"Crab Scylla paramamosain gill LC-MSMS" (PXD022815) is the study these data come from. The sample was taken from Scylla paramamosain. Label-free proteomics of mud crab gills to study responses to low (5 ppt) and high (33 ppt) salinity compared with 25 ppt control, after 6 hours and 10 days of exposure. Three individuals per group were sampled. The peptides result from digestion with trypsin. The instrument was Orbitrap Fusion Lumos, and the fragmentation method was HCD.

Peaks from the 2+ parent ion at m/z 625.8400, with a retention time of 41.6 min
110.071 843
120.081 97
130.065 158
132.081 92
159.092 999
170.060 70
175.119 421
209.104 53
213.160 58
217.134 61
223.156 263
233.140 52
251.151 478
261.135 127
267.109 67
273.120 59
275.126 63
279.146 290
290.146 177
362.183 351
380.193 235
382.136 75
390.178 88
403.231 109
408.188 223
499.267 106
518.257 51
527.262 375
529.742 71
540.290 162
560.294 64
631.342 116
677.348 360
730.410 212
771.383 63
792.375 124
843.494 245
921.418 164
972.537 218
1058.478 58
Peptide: (fo)-IHEIVLVEDR
Certainty: 0.90
Modified residues: formylation on the N-terminus | Chemical formula: C55H91N15O18 | Calculated monoisotopic mass: 1249.6667 Da | Mass error: -1.0 ppm | Explained intensity: 49% | Cleavages seen: 7 of 9 | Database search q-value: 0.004 | From protein: Cryptocyanin (O3P69_003807, A0AAW0UDJ7) | Protein positions: 310-319 | Protein's organism: Scylla paramamosain | Neutral mass: 1249.665 Da | Order not shown by the fragments: I1-H2, V7-E8
Explained peaks: 110.07 immonium H, 175.12 y1, 213.16 int. IV, 251.15 a2, 261.14 b2-H2O, 267.11 int. HE, 273.12 y2-NH3, 279.15 b2, 290.15 y2, 380.19 a3, 390.18 b3-H2O, 408.19 b3, 518.26 y4, 631.34 y5, 730.41 y6, 843.49 y7, 972.54 y8